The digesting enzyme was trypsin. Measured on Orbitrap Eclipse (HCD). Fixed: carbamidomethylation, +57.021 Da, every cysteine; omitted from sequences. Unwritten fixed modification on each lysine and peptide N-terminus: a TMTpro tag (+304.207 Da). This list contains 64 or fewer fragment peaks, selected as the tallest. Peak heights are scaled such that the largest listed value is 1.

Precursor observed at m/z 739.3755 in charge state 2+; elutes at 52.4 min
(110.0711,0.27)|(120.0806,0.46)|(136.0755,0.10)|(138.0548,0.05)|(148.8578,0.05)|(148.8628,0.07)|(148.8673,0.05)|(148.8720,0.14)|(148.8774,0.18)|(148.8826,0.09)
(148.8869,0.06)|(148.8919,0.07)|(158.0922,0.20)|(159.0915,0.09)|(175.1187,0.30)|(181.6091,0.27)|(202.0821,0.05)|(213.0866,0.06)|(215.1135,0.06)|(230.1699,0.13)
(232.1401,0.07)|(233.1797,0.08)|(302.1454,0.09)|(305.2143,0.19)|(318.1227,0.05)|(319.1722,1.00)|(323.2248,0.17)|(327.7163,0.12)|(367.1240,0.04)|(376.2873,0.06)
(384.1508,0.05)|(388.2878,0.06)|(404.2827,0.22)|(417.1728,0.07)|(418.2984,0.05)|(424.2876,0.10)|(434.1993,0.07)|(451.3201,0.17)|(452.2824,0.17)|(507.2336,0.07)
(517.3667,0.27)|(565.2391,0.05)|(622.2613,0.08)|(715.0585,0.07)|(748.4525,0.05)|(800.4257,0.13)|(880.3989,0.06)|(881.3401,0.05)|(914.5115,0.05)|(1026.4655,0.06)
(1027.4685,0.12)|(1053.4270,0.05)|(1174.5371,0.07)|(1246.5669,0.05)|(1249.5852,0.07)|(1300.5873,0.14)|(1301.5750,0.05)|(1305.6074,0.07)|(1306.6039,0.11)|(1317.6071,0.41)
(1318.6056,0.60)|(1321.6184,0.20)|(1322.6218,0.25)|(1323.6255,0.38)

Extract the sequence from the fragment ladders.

The precursor ion (m/z 739.3755, charge 2+) has a neutral mass of 1476.736 Da.

Starting from water plus a proton (19.018), the y series reads from the C-terminus:
y1 175.1187: +156.1009 = R
y2 232.1401: +57.0214 = G
y3 319.1722: +87.0321 = S
y4 434.1993: +115.0271 = D
y5 565.2391: +131.0398 = M
y(n) 1026.4655: +461.2264 = an unassigned stretch
From: last y ion; to: whole peptide (MH+); difference: 451.28 = F with the terminal +304.21

b ladder as read from the N-terminus, with a proton (1.007) as the base:
b1 452.2824: +451.2751 = F with the terminal +304.21
b(n) 800.4257: +348.1433 = an unassigned stretch

Given the precursor mass, the b ion at 800.4257 and the y ion at 565.2391 break bonds that are 113.09 apart: L/I

Together the steps give F[gap 348.1433]LMDSGR, with each open stretch written as its mass. Leu and Ile weigh the same, so both are written L.

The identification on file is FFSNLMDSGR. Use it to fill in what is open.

FSN accounts for the 348.1433 gap (calc. 348.143).
The whole peptide comes to 1476.736 Da, against 1476.736 measured.

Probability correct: 0.99
Annotated peaks: 319.1722: y3+, 120.0806: immonium F, 175.1187: y1+, 158.0922: y1-NH3+, 305.2143: cleaved tag, 452.2824: b1+, 800.4257: b4+, 424.2876: a1+, 302.1454: y3-NH3+, 232.1401: y2+, 417.1728: y4-NH3+, 434.1993: y4+, 1026.4655: y9+, 215.1135: y2-NH3+, 565.2391: y5+